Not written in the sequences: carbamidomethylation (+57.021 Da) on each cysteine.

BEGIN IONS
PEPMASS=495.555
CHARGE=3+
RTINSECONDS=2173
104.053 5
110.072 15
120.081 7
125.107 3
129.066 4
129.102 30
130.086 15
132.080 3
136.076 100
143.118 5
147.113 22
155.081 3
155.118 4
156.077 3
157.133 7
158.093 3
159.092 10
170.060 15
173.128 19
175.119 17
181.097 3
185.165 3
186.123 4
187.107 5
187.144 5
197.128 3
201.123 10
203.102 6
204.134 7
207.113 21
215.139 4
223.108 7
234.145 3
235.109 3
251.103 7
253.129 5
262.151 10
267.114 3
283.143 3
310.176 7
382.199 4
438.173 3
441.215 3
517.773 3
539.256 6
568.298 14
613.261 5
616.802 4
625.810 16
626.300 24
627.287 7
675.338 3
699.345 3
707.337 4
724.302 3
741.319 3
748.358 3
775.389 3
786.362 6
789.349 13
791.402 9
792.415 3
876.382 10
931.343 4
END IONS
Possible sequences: {"LSDYQHQGDMYK": 0.99}
Modified residues: none; Formula: C64H93N17O22S; Calculated monoisotopic mass: 1483.6402 Da; Share of listed intensity explained: 43%; Neutral mass: 1483.643 Da
Peak assignments: 104.05 immonium M; 110.07 immonium H; 129.10 y1-H2O; 130.09 y1-NH3; 136.08 immonium Y; 147.11 y1; 173.13 a2; 201.12 b2; 310.18 y2; 438.17 int. HQGD; 441.22 y3; 613.26 y5; 724.30 y6-NH3; 741.32 y6

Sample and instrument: Digestion was done with trypsin. Spectra were acquired on Q Exactive HF.